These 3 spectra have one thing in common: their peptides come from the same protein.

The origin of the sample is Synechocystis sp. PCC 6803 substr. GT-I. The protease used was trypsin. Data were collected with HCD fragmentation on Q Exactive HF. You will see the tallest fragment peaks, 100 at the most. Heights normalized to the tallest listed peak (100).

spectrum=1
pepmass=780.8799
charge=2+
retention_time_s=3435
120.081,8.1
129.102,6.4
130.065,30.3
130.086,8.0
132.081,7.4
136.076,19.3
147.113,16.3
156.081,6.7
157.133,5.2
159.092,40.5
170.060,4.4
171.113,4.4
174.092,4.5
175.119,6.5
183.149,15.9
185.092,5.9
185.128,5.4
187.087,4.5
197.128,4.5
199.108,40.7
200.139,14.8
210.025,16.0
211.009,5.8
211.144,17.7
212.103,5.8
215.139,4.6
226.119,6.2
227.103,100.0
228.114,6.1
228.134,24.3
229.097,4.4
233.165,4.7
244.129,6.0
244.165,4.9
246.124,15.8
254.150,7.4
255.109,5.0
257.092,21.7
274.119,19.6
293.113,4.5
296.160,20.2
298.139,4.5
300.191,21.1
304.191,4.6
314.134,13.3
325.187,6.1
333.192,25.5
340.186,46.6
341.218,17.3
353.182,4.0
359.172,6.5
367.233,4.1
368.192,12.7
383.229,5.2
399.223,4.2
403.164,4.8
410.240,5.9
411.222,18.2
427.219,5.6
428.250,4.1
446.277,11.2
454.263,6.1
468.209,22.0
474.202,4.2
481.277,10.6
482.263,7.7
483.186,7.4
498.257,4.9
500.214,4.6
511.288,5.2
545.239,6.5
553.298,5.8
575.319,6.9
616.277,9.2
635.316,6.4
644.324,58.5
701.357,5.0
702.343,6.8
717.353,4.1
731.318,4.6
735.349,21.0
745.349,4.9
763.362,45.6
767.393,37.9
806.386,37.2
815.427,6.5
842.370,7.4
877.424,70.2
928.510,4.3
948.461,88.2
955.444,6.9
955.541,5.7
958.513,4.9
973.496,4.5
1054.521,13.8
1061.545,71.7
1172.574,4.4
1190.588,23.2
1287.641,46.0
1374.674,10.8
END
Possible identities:
* WSPELAAAC[+57.0215]ELWK	almost certain, 99%
Annotated peaks: 129.10 y1-18 | 130.09 y1-17 | 147.11 y1 | 159.09 imm(W) | 246.12 a2 | 274.12 b2 | 314.13 SPE internal | 333.19 y2 | 340.19 PEL internal | 403.16 C[+57.0215]EL internal | 411.22 PELA internal | 427.22 SPEL internal | 446.28 y3 | 474.20 AC[+57.0215]EL internal | 482.26 PELAA internal | 500.21 b4 | 553.30 PELAAA internal | 575.32 y4 | 635.32 y11-18^2+ | 644.32 y11^2+ | 735.35 y5 | 806.39 y6 | 877.42 y7 | 948.46 y8 | 1061.55 y9 | 1172.57 y10-18 | 1190.59 y10 | 1287.64 y11 | 1374.67 y12

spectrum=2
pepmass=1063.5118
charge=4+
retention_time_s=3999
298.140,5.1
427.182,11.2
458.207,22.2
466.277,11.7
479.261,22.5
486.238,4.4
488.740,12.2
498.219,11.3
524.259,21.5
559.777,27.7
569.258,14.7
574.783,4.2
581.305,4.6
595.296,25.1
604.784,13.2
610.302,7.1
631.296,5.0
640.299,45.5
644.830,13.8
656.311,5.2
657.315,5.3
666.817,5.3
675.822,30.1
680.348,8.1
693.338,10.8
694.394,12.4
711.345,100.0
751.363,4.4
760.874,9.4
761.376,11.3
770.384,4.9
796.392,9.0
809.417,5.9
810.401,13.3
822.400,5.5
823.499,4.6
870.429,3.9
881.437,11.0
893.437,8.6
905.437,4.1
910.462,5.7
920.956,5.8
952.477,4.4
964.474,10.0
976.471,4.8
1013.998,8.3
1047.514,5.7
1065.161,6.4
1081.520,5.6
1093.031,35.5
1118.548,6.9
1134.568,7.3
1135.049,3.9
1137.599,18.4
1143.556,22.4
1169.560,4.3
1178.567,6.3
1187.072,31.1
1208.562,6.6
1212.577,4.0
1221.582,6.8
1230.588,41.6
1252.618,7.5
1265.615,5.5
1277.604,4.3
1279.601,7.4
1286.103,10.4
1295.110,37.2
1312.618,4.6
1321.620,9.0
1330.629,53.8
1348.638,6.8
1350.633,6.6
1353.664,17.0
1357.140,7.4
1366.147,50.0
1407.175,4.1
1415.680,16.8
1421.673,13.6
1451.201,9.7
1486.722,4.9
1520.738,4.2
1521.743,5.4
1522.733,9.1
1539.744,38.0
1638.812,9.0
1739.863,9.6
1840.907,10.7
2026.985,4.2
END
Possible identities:
* MTPQPGVPAEEAAAAVAAESSTGTWTTVWTDNLTDLDRYK	almost certain, 99%
Annotated peaks: 298.14 PAE internal | 427.18 PAEE internal | 458.21 b4 | 466.28 y3 | 479.26 PQPGV internal | 498.22 PAEEA internal | 569.26 PAEEAA internal | 581.31 y4 | 693.34 b7-18 | 694.39 y5 | 711.35 b7 | 761.38 y12-18^2+ | 809.42 y6 | 870.43 y14^2+ | 893.44 y7-17 | 910.46 y7 | 920.96 y15^2+ | 1014.00 y16^2+ | 1093.03 y18^2+ | 1135.05 y19-17^2+ | 1137.60 y9 | 1143.56 y19^2+ | 1178.57 y20-17^2+ | 1187.07 y20^2+ | 1208.56 b12 | 1221.58 y21-18^2+ | 1230.59 y21^2+ | 1252.62 y10 | 1279.60 b13 | 1286.10 y22-18^2+ | 1295.11 y22^2+ | 1321.62 y23-18^2+ | 1330.63 y23^2+ | 1350.63 b14 | 1353.66 y11 | 1357.14 y24-18^2+ | 1366.15 y24^2+ | 1407.18 y25-17^2+ | 1415.68 y25^2+ | 1421.67 b15 | 1451.20 y26^2+ | 1486.72 y27^2+ | 1520.74 b16 | 1521.74 y12-18 | 1539.74 y12 | 1638.81 y13 | 1739.86 y14 | 1840.91 y15 | 2026.99 y16

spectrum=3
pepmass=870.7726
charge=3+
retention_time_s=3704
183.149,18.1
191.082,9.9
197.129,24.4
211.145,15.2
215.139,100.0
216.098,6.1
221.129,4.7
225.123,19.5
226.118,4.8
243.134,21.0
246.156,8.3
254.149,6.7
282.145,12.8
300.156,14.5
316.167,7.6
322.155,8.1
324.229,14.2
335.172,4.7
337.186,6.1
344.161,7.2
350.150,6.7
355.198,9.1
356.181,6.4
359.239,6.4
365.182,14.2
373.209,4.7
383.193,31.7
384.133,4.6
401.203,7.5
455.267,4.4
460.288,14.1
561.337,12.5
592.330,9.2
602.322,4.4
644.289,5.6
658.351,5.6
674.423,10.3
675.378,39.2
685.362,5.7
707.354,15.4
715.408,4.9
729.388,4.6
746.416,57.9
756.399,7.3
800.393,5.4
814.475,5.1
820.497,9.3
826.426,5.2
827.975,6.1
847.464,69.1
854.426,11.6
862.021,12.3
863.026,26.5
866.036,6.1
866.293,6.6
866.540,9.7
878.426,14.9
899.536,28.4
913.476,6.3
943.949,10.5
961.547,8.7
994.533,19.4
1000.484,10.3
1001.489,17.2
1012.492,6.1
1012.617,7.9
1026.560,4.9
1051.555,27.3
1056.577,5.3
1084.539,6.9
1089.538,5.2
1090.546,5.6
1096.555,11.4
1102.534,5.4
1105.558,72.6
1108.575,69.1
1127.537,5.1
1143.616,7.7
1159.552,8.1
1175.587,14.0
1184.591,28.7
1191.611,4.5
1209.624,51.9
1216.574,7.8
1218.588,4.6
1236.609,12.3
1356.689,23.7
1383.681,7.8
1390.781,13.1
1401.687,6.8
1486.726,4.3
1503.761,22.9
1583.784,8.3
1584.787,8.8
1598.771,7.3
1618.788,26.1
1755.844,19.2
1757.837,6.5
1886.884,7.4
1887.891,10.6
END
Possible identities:
* EIGTPIIMHDFFTGGFTANTTLAR	almost certain, 99%
Annotated peaks: 183.15 PI-28 internal | 211.15 PI internal | 215.14 a2 | 216.10 NT internal | 225.12 b2-18 | 243.13 b2 | 246.16 y2 | 282.15 b3-18 | 300.16 b3 | 324.23 PII internal | 359.24 y3 | 373.21 a4 | 383.19 b4-18 | 384.13 MHD internal | 401.20 b4 | 455.27 PIIM internal | 460.29 y4 | 561.34 y5 | 592.33 PIIMH internal | 658.35 y6-17 | 675.38 y6 | 707.35 PIIMHD internal | 729.39 y7-17 | 746.42 y7 | 847.46 y8 | 878.43 y16^2+ | 943.95 y17^2+ | 994.53 y9 | 1000.48 y18^2+ | 1051.56 y10 | 1089.54 b10-18 | 1090.55 b10-18 13C | 1096.56 y20-18^2+ | 1105.56 y20^2+ | 1108.58 y11 | 1175.59 y22-18^2+ | 1184.59 y22^2+ | 1191.61 y12-18 | 1209.62 y12 | 1218.59 b23^2+ | 1236.61 b11-18 | 1356.69 y13 | 1383.68 b12-18 | 1401.69 b12 | 1486.73 y14-17 | 1503.76 y14 | 1598.77 b15-18 | 1618.79 y15 | 1755.84 y16 | 1886.88 y17 | 1887.89 y17 13C
Likely co-fragmented peptide: ADPC[+57.0215]PNYGPLNQEVNQVLELGAGR (3+), giving 602.32 y6 | 715.41 y7 | 814.48 y8 | 1056.58 y10

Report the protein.
Ribulose bisphosphate carboxylase large chain (cbbL, P54205).

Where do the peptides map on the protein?
MTPQPGVPAEEAAAAVAAESSTGTWTTVWTDNLTDLDRYK (37-76), EIGTPIIMHDFFTGGFTANTTLAR (254-277), WSPELAAACELWK (446-458).

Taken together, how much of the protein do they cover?
The peptides cover 77 of the 470 residues, i.e. 16%.